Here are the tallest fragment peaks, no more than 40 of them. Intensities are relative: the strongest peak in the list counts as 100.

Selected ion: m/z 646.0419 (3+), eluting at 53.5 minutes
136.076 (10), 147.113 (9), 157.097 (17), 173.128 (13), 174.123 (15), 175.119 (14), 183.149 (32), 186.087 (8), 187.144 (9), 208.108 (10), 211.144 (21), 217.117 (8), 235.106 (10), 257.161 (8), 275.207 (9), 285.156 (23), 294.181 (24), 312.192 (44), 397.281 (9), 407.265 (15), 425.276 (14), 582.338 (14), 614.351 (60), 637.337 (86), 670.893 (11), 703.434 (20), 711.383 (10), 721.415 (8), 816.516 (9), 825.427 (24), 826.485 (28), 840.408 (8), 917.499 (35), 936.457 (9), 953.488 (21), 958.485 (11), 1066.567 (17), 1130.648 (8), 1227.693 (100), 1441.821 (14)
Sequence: VGQPITLPGEQISEVIKK
Est. probability: 99%
Monoisotopic mass: 1935.1041 Da
Cleavages seen: 10 of 17
Annotated peaks:
- 147.113: y1
- 157.097: b2
- 257.161: a3
- 275.207: y2
- 285.156: b3
- 294.181: internal PIT-H2O
- 312.192: internal PIT
- 425.276: internal PITL
- 614.351: y11^2+
- 670.893: y12^2+
- 703.434: y6
- 721.415: y13^2+
- 816.516: y7
- 826.485: y15^2+
- 1130.648: y10
- 1227.693: y11
- 1441.821: y13

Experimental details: Sample source (organism): Maribacter sp. MAR_2009_72. Recorded for this sample: strain: MAR_2009_72 (DSM 29384); material: cells; medium: HaHa_100V with 0.3 g/L casamino acids; treatment: galactose; dose: 2 g/L; time: harvest at OD600 0.25. Protein digestion was performed with trypsin. MS2 spectra: HCD, acquired on Q Exactive HF.